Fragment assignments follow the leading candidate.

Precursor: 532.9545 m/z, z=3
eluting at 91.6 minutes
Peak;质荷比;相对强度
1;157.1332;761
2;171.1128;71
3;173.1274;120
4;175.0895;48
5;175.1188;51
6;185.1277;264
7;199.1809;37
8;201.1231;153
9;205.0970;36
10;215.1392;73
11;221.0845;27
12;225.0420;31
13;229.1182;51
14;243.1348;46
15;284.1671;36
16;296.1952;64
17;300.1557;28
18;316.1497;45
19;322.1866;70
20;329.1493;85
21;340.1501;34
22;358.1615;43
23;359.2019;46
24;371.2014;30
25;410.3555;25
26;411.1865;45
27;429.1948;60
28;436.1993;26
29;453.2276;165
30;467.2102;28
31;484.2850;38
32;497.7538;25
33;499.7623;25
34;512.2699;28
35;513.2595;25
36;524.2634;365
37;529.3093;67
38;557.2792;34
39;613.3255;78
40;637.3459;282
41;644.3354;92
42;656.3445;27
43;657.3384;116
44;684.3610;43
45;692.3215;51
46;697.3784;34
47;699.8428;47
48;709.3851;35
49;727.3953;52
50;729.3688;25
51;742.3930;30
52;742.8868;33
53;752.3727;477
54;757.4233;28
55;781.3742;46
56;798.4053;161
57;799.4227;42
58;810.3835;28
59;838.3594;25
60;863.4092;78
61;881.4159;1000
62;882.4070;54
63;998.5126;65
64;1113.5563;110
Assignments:
284.1671 y2+
371.2014 y3+
484.2850 y4+
613.3255 y5+
684.3610 y6+
798.4053 y7+
998.5126 y9+
499.7623 y9++
1113.5563 y10+
557.2792 y10++
657.3384 y12++
742.3930 y14++
171.1128 b2+
781.3742 y7-NH3+
ID: LGLSLDSLNAELSHK, 90%
Formula: C69H117N19O24
Monoisotopic mass: 1595.8519 Da
Mass error: -6.4 ppm
Bond coverage: 11 of 14
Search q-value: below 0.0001
Observed mass: 1595.842 Da
Probably mixed in: LDKDAIAILDGIPSR (3+, m/z 532.97): y1+ 175.1188, b2+ 229.1182, y3+ 359.2019, y5+ 529.3093, y6+ 644.3354, b7+ 727.3953

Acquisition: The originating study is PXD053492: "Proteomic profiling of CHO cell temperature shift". Taxonomy: Cricetulus griseus. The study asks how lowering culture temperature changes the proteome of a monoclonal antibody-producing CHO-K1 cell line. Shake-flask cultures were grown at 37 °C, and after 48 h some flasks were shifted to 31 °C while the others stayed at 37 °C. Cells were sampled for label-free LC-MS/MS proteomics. Conditions of this sample: strain: CHO-K1 (monoclonal antibody producing); material: cells; medium: SFM-II; treatment: temperature shift to 31 °C. Protease used: trypsin. Tandem mass spectra were obtained on Orbitrap Eclipse by means of HCD fragmentation.